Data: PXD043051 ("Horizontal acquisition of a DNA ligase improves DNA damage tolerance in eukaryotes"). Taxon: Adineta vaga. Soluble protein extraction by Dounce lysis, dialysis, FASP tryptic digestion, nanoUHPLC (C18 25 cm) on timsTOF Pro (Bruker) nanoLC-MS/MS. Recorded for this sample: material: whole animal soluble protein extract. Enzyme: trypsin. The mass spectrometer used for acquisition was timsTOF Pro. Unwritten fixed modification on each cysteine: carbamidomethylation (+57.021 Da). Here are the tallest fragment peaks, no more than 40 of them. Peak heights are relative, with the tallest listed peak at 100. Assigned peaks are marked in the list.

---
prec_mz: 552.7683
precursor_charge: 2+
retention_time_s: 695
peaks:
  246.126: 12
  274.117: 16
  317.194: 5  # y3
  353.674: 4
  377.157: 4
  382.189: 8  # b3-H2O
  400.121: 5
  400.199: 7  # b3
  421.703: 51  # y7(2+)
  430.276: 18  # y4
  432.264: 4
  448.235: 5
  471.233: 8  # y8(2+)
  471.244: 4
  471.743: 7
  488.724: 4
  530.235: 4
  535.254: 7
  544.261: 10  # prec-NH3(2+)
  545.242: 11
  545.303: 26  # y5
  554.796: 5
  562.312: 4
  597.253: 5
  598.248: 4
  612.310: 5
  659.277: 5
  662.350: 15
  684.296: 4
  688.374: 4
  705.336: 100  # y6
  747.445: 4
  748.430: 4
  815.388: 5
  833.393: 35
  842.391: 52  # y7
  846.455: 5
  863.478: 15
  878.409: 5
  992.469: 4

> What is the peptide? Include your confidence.
YVHCDLAAR
Est. probability: 0.99